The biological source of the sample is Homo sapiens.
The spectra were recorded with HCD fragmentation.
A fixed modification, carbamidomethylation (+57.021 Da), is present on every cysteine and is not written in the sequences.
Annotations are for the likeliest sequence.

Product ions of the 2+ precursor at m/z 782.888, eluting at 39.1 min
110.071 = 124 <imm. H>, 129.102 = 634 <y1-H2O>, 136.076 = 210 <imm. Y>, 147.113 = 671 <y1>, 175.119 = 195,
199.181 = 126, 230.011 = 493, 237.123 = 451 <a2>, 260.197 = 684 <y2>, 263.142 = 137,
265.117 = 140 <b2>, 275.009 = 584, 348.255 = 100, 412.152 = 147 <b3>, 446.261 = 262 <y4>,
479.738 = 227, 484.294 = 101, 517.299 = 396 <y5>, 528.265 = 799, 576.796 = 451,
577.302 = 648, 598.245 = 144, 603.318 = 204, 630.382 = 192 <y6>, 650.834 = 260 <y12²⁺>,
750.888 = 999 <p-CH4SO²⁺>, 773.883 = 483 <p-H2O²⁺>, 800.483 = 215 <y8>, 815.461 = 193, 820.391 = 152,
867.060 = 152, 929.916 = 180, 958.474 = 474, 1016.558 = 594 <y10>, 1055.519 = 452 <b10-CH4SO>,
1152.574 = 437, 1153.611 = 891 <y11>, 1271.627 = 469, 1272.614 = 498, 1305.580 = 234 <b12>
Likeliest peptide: TYM[+15.9949]HSEGILAGELK (near certain)
Chemical formula: C68H109N17O23S
Monoisotopic mass: 1563.7603 Da
Precursor neutral mass: 1563.761 Da
Order not shown by the fragments: T1-Y2, S5-E6, G7-I8, G11-E12